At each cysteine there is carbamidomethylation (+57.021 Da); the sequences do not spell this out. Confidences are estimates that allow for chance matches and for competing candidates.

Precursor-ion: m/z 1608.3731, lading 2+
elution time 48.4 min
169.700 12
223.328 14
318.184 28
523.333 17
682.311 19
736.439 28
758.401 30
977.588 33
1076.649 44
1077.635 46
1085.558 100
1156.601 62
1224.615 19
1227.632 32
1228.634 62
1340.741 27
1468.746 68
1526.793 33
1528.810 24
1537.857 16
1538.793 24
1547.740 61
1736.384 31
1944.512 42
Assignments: [(1085.558, "y10"), (1156.601, "y11 +A"), (1227.632, "y12 +A"), (1340.741, "y13 +L"), (1526.793, "y14 +W"), (523.333, "b6"), (736.439, "b9 +GGV"), (977.588, "b11 +QI"), (1076.649, "b12 +V"), (1528.810, "y30-NH3^2")]
Likeliest peptide: AAPIGIGGVQIVPTNTSIWLAAPTGLEGQLDR
Chance of being right: 90%
Mods: none | Elemental formula: C144H235N39O44 | Mass error: -1.0 ppm | Taxon: Ferrimicrobium acidiphilum | Measured neutral mass: 3214.732 Da | Order not fixed by the main ion series: A1-I6, G7-V9, Q10-I11, P13-I18, P23-R32

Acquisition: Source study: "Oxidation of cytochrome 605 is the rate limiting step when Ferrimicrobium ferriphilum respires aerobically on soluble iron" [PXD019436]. Organism of origin: Ferrimicrobium acidiphilum DSM 19497. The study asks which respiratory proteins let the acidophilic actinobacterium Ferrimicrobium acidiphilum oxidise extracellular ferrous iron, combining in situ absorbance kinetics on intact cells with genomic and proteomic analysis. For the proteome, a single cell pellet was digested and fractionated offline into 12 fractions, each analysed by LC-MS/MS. Sample details: strain: DSM 19497; material: cells. The enzyme used for digestion was trypsin. For these measurements the instrument was Orbitrap Fusion and fragmentation was done by HCD.